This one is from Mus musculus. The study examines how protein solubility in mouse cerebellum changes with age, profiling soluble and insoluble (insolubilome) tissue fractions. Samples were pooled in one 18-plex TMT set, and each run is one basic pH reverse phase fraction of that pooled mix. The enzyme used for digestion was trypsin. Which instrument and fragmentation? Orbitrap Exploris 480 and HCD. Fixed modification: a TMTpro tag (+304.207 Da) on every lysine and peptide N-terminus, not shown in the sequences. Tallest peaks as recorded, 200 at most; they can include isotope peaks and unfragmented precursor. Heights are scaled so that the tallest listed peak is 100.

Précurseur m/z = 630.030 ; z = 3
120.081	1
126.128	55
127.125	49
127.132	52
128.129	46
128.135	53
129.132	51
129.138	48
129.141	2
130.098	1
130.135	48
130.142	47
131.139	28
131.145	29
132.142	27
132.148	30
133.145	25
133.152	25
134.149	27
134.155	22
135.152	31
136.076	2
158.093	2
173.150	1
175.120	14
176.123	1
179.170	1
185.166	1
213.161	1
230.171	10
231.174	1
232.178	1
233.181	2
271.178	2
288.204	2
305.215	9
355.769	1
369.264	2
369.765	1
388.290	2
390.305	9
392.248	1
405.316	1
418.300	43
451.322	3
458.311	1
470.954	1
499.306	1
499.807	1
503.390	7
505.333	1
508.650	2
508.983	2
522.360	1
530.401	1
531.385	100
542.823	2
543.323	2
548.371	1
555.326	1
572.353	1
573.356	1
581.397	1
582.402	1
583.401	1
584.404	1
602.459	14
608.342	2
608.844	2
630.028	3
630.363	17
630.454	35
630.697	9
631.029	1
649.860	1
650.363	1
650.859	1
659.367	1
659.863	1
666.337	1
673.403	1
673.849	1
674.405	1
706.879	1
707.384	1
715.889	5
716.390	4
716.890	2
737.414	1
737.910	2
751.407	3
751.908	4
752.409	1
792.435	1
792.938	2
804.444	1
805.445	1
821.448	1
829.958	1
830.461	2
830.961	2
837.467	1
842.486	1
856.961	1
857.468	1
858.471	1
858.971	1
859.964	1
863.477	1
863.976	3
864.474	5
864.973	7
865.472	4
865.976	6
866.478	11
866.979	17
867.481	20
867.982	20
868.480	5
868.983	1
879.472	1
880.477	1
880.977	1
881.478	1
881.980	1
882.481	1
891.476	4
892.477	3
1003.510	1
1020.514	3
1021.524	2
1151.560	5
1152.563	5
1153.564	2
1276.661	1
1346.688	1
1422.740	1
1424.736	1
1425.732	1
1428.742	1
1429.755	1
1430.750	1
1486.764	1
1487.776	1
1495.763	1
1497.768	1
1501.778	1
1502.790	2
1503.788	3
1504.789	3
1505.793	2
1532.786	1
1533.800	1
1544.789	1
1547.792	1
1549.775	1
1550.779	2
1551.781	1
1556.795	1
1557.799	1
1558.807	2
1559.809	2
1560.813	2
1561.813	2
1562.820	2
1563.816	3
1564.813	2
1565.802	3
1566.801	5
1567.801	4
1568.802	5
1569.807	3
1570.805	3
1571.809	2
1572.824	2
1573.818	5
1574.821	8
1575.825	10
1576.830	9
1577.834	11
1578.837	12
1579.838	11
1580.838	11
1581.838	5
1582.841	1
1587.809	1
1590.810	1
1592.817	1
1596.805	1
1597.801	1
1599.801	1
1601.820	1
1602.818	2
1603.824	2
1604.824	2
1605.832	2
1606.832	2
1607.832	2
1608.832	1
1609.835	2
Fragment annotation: 175.120 y1 | 288.204 y2 | 458.311 y4 | 572.353 y5 | 673.403 y6 | 804.444 y7 | 891.476 y8 | 1020.514 y9 | 1151.560 y10 | 369.264 b1^2+ | 499.306 b3^2+ | 542.823 b4^2+ | 608.342 b5^2+ | 715.889 b7^2+ | 751.407 b8^2+ | 158.093 y1-NH3 | 271.178 y2-NH3 | 555.326 y5-NH3 | 649.860 b6-H2O^2+ | 706.879 b7-H2O^2+ | 792.435 b9-NH3^2+ | 630.028 precursor^3+ | 305.215 tag ion | 126.128 reporter | 127.125 reporter | 127.132 reporter | 128.129 reporter | 128.135 reporter | 129.132 reporter | 129.138 reporter | 129.141 reporter | 130.135 reporter | 130.142 reporter | 131.139 reporter | 131.145 reporter | 132.142 reporter | 132.148 reporter | 133.145 reporter | 133.152 reporter | 134.149 reporter | 134.155 reporter | 135.152 reporter | 176.123 y1 iso1 | 369.765 b1^2+ iso1 | 499.807 b3^2+ iso1 | 543.323 b4^2+ iso1 | 573.356 y5 iso1 | 608.844 b5^2+ iso1 | 650.363 b6-H2O^2+ iso1 | 650.859 b6-H2O^2+ iso2 | 707.384 b7-H2O^2+ iso1 | 716.390 b7^2+ iso1 | 716.890 b7^2+ iso2 | 751.908 b8^2+ iso1 | 752.409 b8^2+ iso2 | 792.938 b9-NH3^2+ iso1 | 892.477 y8 iso1 | 1021.524 y9 iso1 | 1152.563 y10 iso1 | 1153.564 y10 iso2
First choice: KMESMTNAVLR
Assignment confidence: probable
Competing matches: none
Mods: only the fixed ones; Molecular formula: C68[13C]14H144N18[15N]4O23S2; Monoisotopic mass: 1887.0567 Da; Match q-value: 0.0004; Taxon: Mus musculus; Residues the ladder does not order: none